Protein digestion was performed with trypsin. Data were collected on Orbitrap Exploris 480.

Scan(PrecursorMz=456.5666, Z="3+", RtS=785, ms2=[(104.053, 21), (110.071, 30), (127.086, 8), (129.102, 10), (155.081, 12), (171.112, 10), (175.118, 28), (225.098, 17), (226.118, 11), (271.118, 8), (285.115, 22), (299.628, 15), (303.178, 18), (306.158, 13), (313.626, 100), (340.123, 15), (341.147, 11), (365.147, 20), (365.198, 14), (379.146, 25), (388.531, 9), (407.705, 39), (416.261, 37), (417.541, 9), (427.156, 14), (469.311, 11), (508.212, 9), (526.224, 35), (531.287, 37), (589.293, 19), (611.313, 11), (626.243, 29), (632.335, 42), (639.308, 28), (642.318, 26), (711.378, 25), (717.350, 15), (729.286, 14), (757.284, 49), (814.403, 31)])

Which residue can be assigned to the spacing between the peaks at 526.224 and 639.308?
Subtraction gives 113.084, which matches the residue mass of leucine or isoleucine (L/I) (113.084).

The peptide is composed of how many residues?
It has 12 residues.

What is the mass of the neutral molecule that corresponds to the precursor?
A neutral mass of 1366.678 Da follows from (m/z − 1.00728) × 3.

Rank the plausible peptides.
{"VSHSDLPTDIQR": 0.99}

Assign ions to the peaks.
110.071 [immonium H], 175.118 [y1], 303.178 [y2], 306.158 [b3-H2O], 340.123 [int HSD], 365.198 [y6²⁺], 416.261 [y3], 427.156 [int SHSD], 508.212 [b5-H2O], 526.224 [b5], 531.287 [y4], 611.313 [a6], 632.335 [y5], 639.308 [b6], 711.378 [y6-H2O]

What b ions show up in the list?
b5 and b6.

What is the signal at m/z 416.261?
Identity of m/z 416.261: y3 - the last 3 residues (IQR), charge 1+.